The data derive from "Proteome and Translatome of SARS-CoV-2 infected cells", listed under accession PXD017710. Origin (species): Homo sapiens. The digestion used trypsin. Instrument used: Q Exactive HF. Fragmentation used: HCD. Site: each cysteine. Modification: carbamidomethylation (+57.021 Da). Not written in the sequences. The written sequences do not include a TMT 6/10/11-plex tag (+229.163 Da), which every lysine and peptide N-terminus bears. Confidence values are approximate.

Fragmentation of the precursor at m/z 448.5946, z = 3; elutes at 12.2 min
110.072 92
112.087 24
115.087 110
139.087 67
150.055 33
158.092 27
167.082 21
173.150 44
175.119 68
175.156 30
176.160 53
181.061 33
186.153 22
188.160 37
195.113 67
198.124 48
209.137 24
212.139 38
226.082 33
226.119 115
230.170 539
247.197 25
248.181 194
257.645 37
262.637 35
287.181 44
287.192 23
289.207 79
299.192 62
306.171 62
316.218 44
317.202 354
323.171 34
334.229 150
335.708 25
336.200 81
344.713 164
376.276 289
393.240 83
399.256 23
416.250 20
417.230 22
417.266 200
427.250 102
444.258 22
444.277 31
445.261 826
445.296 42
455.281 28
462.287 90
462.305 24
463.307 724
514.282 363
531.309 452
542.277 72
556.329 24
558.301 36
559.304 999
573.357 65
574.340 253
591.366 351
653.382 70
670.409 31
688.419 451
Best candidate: SQNPPQSK (99%)
Theoretical neutral mass: 1342.7611 Da
Mass error: +0.7 ppm
Matched intensity: 75%
Backbone bonds with an ion: 7 of 7
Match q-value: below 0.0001
Measured neutral mass: 1342.762 Da
Assignments: 376.276 [y(1)], 463.307 [y(2)], 591.366 [y(3)], 688.419 [y(4)], 344.713 [y(4)(2+)], 393.240 [y(5)(2+)], 317.202 [b(1)], 445.261 [b(2)], 559.304 [b(3)], 445.296 [y(2)-H2O], 573.357 [y(3)-H2O], 574.340 [y(3)-NH3], 287.181 [y(3)-H2O(2+)], 670.409 [y(4)-H2O], 335.708 [y(4)-H2O(2+)], 336.200 [y(4)-NH3(2+)], 427.250 [b(2)-H2O], 542.277 [b(3)-NH3], 289.207 [a(1)], 417.266 [a(2)], 531.309 [a(3)], 195.113 [int PP], 198.124 [int PQ-CO], 226.119 [int PQ], 323.171 [int PPQ], 230.170 [intact tag]